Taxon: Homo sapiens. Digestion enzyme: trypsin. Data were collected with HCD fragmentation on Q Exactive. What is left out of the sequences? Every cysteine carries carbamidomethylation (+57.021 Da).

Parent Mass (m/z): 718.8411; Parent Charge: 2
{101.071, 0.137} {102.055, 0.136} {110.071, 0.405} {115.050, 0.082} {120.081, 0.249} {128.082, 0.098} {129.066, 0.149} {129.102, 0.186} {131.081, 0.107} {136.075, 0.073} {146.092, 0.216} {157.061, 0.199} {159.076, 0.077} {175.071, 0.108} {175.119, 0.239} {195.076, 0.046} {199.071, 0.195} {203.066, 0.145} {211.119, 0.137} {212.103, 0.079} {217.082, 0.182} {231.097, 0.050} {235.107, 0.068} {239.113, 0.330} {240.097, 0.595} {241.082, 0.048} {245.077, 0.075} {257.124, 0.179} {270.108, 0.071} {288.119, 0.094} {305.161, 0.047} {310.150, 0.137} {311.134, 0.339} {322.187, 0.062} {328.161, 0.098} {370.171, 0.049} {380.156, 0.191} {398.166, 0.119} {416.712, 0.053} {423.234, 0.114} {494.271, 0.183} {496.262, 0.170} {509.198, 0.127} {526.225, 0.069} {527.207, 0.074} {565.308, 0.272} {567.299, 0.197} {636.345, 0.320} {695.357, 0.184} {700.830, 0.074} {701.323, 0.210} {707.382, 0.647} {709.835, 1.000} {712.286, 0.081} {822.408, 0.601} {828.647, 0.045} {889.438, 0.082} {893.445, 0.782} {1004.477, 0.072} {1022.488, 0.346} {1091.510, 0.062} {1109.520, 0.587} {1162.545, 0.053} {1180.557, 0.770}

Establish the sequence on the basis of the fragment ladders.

The precursor's neutral mass is 1435.668 Da, given m/z 718.8411 and charge 2+.

The y ions, taken from the C-terminus, build up from water plus a proton (19.018):
y1 175.119: +156.101 = R
y2 322.187: +147.068 = F
y3 423.234: +101.047 = T
y4 494.271: +71.037 = A
y5 565.308: +71.037 = A
y6 636.345: +71.037 = A
y7 707.382: +71.037 = A
y8 822.408: +115.026 = D
y9 893.445: +71.037 = A
y10 1022.488: +129.043 = E
y11 1109.520: +87.032 = S
y12 1180.557: +71.037 = A
From the last y ion to the intact peptide (MH+): 256.12 = perhaps Q + Q

b ladder (N-terminus first), start = proton (1.007):
b2 257.124: +256.117 = perhaps Q + Q
b3 328.161: +71.037 = A

So far the sequence reads [256.117 Da]ASEADAAAATFR, with masses in place of the unread parts.

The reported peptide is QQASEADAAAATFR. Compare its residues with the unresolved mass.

Gap 256.117 -> QQ (256.117)
Calculated mass 1435.669 Da; observed 1435.668 Da.

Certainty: confident, 99%
Explained peaks: 101.07 = a1 | 102.06 = E immonium | 120.08 = F immonium | 131.08 = int. AS-CO | 159.08 = int. AS | 175.12 = y1 | 199.07 = int. SE-H2O | 217.08 = int. SE | 239.11 = b2-H2O | 240.10 = b2-NH3 | 257.12 = b2 | 270.11 = int. ASE-H2O | 288.12 = int. ASE | 305.16 = y2-NH3 | 310.15 = b3-H2O | 311.13 = b3-NH3 | 322.19 = y2 | 328.16 = b3 | 398.17 = b4-NH3 | 423.23 = y3 | 494.27 = y4 | 526.23 = b5-H2O | 527.21 = b5-NH3 | 565.31 = y5 | 636.35 = y6 | 707.38 = y7 | 709.84 = prec-H2O²⁺ | 712.29 = b7-H2O | 822.41 = y8 | 893.45 = y9 | 1004.48 = y10-H2O | 1022.49 = y10 | 1091.51 = y11-H2O | 1109.52 = y11 | 1162.55 = y12-H2O | 1180.56 = y12